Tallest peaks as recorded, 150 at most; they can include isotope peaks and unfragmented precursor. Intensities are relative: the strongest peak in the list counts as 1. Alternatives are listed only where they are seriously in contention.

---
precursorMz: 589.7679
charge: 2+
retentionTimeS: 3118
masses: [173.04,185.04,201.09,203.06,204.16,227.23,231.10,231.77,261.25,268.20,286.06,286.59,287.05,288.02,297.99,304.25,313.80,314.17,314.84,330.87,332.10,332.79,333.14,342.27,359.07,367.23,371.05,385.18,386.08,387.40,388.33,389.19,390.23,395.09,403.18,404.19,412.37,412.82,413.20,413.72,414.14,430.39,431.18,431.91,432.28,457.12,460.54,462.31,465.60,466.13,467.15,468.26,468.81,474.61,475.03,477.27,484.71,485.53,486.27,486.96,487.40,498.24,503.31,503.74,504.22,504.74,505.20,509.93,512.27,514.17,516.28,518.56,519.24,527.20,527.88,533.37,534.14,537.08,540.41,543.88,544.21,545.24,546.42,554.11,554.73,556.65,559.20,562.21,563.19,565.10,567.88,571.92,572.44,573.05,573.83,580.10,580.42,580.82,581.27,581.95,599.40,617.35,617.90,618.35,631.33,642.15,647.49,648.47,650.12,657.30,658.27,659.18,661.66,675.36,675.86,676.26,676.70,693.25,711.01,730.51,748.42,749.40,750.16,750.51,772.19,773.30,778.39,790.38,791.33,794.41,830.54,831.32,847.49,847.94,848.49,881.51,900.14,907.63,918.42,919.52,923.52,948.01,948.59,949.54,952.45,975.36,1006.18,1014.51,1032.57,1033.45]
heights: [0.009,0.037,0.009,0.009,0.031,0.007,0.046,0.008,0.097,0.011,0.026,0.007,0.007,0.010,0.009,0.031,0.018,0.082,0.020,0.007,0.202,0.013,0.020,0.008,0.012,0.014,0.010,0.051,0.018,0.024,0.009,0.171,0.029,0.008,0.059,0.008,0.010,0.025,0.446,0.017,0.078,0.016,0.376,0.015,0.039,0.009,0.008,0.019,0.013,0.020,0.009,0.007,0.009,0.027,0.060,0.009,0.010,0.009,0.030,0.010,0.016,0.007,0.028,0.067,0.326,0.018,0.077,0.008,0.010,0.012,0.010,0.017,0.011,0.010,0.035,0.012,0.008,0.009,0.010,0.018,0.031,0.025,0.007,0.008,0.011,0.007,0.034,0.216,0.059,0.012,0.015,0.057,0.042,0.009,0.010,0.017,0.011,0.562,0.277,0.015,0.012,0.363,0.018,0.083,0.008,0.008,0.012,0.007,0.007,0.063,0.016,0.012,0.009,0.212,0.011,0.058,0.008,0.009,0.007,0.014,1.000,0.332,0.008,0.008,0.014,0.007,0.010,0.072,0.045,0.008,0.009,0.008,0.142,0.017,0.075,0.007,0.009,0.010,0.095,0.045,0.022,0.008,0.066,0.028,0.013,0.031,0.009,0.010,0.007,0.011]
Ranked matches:
1) DDTVMLDGAGGK (near certain, 99%)
Matched intensity: 70%
Cleavages seen: 8 of 11
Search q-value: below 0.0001
Protein match: Uncharacterized protein (AB1Y20_020733, A0AB34JW33)
Protein positions: 350-361
Protein's organism: Prymnesium parvum
Order not fixed by the main ion series: G8-A9, G11-K12
Assigned peaks: y8 = 748.42; precursor-H2O(2+) = 580.82; b4-H2O = 413.20; b4 = 431.18; y7 = 617.35; y8 iso1 = 749.40; y6 = 504.22; b5 = 562.21; b6 = 675.36; b3 = 332.10; y5 = 389.19; y9 = 847.49; y3 = 261.25; b9 = 918.42; b3-H2O or y4-H2O = 314.17; b7 = 790.38; y10 = 948.59; b6-H2O = 657.30; b5 iso1 = 563.19; a4 = 403.18; b2 = 231.10; b7 iso1 = 791.33; b9 iso1 = 919.52; b5-H2O = 544.21; a3 = 304.25; y2 = 204.16; b10 = 975.36; y6-H2O = 486.27; y5 iso1 = 390.23; y10 iso1 = 949.54; b6-H2O iso1 = 658.27

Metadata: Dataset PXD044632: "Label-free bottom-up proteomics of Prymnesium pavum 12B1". The biological source of the sample is Prymnesium parvum. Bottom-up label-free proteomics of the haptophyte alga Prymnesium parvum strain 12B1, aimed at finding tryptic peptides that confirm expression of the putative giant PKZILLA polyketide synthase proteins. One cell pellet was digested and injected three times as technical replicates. Recorded for this sample: strain: 12B1; material: lyophilized cell pellet; extract: tryptic peptides (urea/SDS lysate). The digestion used trypsin. Which instrument and fragmentation? Orbitrap Fusion and CID. MS2 resolution: low (0.5 m/z tolerance).